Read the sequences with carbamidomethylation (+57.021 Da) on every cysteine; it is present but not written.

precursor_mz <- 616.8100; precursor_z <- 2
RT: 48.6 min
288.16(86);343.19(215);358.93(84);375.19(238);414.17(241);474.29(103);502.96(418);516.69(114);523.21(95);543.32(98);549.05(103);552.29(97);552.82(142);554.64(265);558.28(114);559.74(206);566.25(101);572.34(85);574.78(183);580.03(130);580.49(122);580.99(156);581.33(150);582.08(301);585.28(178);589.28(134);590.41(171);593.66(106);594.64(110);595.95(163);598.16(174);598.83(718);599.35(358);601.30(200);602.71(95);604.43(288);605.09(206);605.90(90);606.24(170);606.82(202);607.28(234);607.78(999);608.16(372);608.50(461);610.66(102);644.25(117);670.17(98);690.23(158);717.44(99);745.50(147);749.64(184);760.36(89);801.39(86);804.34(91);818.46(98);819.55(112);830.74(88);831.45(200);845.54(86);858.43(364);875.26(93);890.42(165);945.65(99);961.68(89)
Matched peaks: y_2 +LR at 288.16, y_3 +S at 375.19, y_4 +V at 474.29, y_5 +D at 589.28, y_6 +T at 690.23, y_7 +E at 819.55, y_8 +A at 890.42, y_9 +A at 961.68, b_4 at 343.19, b_5 +A at 414.17, b_6 +E at 543.32, b_7 +T at 644.25, b_9 +DV at 858.43, y_5-NH3 at 572.34, precursor-H2O++ at 607.78
Match: [Acetyl]-SAAAAETDVSLR - 0.99
Modified residues: acetylation on the N-terminus
Chemical formula: C50H85N15O21
Share of listed intensity explained: 27%
Bonds covered: 8 of 11
Measured neutral mass: 1231.605 Da
Residues the ladder does not order: S1-A3, L11-R12

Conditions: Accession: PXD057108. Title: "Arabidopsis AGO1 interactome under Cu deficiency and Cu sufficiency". The sample material stems from Arabidopsis thaliana. Conditions of this sample: strain: Col-0; material: seedlings; time: 12 days growth; extract: Strep-Tactin affinity purification of TST-AGO1 complexes. Protein cleavage by trypsin. The instrument in this experiment was Orbitrap Fusion; ions were fragmented by CID. Expect fragment mass errors of up to 0.5 m/z.